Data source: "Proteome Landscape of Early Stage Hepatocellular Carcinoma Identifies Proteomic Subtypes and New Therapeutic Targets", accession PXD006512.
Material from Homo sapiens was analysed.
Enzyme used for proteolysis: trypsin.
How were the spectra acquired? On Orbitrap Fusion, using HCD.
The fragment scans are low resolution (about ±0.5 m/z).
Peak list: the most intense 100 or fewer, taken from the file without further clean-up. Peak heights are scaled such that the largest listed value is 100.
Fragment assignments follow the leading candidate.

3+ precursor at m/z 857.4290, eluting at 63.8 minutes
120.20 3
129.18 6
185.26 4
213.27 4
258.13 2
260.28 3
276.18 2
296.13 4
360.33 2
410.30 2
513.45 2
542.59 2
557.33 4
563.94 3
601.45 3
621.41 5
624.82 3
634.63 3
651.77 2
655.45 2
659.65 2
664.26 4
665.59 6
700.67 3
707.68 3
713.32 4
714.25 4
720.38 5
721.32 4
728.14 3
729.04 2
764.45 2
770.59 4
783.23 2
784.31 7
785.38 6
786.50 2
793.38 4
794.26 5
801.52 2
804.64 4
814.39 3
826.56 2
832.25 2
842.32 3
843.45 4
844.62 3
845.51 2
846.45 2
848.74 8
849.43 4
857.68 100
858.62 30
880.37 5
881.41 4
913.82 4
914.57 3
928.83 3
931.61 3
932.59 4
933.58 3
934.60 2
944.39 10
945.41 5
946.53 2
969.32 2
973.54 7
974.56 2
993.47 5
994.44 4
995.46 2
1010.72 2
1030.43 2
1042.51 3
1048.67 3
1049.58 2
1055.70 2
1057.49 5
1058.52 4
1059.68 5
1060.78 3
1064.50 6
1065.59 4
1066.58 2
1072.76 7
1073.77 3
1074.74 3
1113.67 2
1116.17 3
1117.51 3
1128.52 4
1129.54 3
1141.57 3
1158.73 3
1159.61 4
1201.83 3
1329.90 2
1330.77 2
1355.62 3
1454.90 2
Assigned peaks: 944.39 is y8, 1072.76 is b10, 784.31 is y7, 973.54 is b9, 665.59 is b12^2, 1057.49 is y9, 993.47 is y18^2, 945.41 is y8 13C, 213.27 is b2, 185.26 is a2, 1128.52 is y10, 1058.52 is y9 13C, 1129.54 is y10 13C, 1073.77 is b10 13C, 120.20 is imm F, 814.39 is b15^2, 1141.57 is b21^2, 1055.70 is b10-NH3, 826.56 is b8-H2O, 974.56 is b9 13C
Top hit: VLFKPGTTEVQELALC[Carbamidomethyl]YGGM[Oxidation]ANR (prob. 0.99)
Mods: carbamidomethylation on C16 and oxidation on M20
Elemental formula: C112H180N30O35S2
Calculated monoisotopic mass: 2569.2669 Da
Precursor mass error: -0.7 ppm
Share of listed intensity explained: 19%
Cleavages seen: 10 of 22
From protein: Xanthine dehydrogenase/oxidase (XDH, P47989)
Protein's organism: Homo sapiens
Precursor neutral mass: 2569.265 Da
Residues whose order the peaks leave open: V1-L2, F3-P5, G6-E9, Q11-E12, Y17-A21, N22-R23